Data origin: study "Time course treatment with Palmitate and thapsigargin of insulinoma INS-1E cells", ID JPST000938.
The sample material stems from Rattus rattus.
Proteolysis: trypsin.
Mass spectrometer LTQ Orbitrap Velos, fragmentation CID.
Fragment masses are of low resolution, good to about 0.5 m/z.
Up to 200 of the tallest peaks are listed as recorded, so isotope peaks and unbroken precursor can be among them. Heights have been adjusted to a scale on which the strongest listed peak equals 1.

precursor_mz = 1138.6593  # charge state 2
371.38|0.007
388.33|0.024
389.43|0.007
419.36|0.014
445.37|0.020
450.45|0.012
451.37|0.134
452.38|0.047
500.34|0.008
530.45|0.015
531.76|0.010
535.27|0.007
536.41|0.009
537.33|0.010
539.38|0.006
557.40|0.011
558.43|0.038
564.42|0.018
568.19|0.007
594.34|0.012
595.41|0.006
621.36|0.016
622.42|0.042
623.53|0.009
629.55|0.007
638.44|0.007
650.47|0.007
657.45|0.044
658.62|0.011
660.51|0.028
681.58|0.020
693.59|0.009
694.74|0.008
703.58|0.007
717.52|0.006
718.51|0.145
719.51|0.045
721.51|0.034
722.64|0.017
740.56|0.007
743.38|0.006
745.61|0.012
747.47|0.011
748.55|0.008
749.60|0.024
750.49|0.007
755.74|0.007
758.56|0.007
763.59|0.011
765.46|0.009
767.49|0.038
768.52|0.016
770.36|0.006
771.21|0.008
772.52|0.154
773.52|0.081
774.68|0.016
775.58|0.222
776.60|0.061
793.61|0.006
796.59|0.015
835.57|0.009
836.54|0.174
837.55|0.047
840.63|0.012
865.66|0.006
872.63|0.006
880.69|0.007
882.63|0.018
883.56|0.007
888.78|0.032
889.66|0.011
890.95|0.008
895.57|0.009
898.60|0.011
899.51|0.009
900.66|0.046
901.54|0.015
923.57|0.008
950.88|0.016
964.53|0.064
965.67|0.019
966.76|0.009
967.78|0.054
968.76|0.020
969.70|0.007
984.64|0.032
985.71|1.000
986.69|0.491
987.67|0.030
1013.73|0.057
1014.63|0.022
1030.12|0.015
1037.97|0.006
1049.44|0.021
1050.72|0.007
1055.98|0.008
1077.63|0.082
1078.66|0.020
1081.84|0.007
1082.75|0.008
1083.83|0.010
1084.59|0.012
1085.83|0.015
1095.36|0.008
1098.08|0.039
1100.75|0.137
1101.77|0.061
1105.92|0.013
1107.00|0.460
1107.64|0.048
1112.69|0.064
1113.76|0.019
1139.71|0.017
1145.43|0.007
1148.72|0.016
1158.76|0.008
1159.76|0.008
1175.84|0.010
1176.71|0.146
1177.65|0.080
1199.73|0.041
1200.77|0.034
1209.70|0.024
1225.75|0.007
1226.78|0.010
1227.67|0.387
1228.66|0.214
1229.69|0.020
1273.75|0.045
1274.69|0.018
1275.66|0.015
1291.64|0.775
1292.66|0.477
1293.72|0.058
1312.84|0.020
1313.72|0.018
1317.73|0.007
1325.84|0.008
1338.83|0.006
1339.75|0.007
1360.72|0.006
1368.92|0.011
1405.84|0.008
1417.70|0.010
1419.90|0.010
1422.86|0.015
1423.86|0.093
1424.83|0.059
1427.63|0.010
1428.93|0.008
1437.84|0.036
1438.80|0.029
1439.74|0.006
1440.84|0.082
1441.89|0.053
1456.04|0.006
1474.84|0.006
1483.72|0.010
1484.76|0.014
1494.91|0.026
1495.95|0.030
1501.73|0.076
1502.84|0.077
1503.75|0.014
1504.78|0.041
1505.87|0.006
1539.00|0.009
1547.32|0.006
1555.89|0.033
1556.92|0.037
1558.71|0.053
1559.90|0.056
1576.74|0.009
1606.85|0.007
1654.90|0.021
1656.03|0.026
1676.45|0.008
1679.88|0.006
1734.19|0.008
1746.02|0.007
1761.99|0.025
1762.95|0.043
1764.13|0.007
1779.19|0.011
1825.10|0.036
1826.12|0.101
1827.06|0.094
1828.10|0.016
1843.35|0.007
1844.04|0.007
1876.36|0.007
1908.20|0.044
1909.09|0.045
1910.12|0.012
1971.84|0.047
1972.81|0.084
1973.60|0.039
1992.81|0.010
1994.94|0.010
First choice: [iTRAQ8plex]-M[Oxidation]GLVDQLVDPLGPGIK[iTRAQ8plex] [very high]
Elemental formula: C88[13C]14H174N24[15N]2O29S | Monoisotopic mass: 2275.3071 Da | Precursor mass error: -1.3 ppm | Intensity explained: 57% | Protein match: Trifunctional enzyme subunit alpha, mitochondrial (Hadha, Q64428) | Stretches of unproven order: G2-L3, P10-L11, G14-I15
Ions assigned: 451.37 (y1), 622.42 (b3), 623.53 (b3 isotope), 718.51 (y4), 719.51 (y4 isotope), 721.51 (b4), 722.64 (b4 isotope), 775.58 (y5), 776.60 (y5 isotope), 836.54 (b5), 837.55 (b5 isotope), 964.53 (b6), 965.67 (b6 isotope), 985.71 (y7), 986.69 (y7 isotope), 1077.63 (b7), 1078.66 (b7 isotope), 1100.75 (y8), 1101.77 (y8 isotope), 1176.71 (b8), 1177.65 (b8 isotope), 1199.73 (y9), 1200.77 (y9 isotope), 1273.75 (b9-H2O), 1291.64 (b9), 1292.66 (b9 isotope), 1312.84 (y10), 1313.72 (y10 isotope), 1423.86 (y11-NH3), 1424.83 (y11-NH3 isotope), 1440.84 (y11), 1441.89 (y11 isotope), 1501.73 (b11), 1502.84 (b11 isotope), 1555.89 (y12), 1556.92 (y12 isotope), 1656.03 (b13), 1825.10 (y15), 1826.12 (b15), 1827.06 (b15 isotope)